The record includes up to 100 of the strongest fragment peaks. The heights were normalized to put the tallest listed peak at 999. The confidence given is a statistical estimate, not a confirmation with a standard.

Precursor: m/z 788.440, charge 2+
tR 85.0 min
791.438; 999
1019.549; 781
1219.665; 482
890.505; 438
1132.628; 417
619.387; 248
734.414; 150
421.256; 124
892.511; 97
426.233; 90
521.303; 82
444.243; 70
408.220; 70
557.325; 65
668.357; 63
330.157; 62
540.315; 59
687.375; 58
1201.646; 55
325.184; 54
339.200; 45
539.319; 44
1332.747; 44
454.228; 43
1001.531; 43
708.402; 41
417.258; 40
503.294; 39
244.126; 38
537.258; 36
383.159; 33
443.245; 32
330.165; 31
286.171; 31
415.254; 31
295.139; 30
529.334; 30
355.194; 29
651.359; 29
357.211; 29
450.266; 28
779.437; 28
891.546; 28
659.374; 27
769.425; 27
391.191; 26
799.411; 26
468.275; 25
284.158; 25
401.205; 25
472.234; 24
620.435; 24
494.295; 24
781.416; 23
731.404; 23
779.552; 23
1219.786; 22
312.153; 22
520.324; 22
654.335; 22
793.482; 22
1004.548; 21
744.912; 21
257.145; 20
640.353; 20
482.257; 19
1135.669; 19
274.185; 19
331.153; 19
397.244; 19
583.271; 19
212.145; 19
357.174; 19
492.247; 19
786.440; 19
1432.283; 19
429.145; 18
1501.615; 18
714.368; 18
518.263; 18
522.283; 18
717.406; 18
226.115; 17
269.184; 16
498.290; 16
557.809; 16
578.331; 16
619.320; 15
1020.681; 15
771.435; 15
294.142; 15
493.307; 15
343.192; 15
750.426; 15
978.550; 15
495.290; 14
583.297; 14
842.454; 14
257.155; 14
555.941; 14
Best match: AATLSLEVGDVVFVR (0.99)
Mods: none | Formula: C71H118N18O22 | Explained intensity: 72% | Protein match: Complement C1q tumor necrosis factor-related protein 3-like (LOC116036426, A0A8C9XI89) | Residues the ladder does not order: V14-R15
Ions assigned: 274.19: y2, 421.26: y3, 520.32: y4, 619.39: y5, 734.41: y6, 791.44: y7, 890.51: y8, 1019.55: y9, 1132.63: y10, 1219.67: y11, 1332.75: y12, 717.41: y13^2, 244.13: b3, 357.21: b4, 444.24: b5, 557.33: b6, 842.45: b9, 503.29: y4-NH3, 1001.53: y9-H2O, 557.81: y10-H2O^2, 1201.65: y11-H2O, 708.40: y13-H2O^2, 226.12: b3-H2O, 339.20: b4-H2O, 426.23: b5-H2O, 539.32: b6-H2O, 668.36: b7-H2O, 529.33: a6, 779.44: precursor-H2O^2, 312.15: int(SLE-H2O), 330.17: int(SLE), 415.25: int(TLSL), 443.25: int(LSLE)

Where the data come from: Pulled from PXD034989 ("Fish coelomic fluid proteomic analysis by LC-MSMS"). The peptides result from digestion with trypsin. The experiment used timsTOF Pro as its mass spectrometer.